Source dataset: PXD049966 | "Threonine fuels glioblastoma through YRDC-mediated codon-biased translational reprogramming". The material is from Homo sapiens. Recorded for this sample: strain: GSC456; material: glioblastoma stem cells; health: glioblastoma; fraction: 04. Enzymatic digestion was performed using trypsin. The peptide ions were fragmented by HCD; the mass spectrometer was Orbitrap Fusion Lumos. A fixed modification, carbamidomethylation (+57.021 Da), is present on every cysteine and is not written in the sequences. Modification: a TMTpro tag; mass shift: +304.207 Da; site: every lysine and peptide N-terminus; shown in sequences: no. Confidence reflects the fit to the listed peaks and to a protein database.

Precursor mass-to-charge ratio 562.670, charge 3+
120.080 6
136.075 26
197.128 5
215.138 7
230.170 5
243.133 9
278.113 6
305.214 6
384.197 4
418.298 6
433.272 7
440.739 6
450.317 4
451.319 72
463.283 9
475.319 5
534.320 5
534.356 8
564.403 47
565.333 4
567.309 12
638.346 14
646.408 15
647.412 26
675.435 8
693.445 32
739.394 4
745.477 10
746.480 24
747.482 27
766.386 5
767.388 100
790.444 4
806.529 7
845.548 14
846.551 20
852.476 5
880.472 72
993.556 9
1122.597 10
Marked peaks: y1 451.319; y2 564.403; y3 693.445; y4 806.529; b2 567.309; b3 638.346; b4 767.388; b5 880.472; b6 993.556; b7 1122.597; y3-H2O 675.435; a4 739.394; a5 852.476; internal EL-CO 215.138; internal EL 243.133; imm F 120.080; intact tag 305.214
Shortlist:
  FDAELLEIK | 99%
Modified residues: only the fixed ones; Molecular formula: C66[13C]14H130N12[15N]4O22; Calculated monoisotopic mass: 1684.9897 Da; Backbone bonds with an ion: 7 of 8; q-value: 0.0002; Measured neutral mass: 1684.988 Da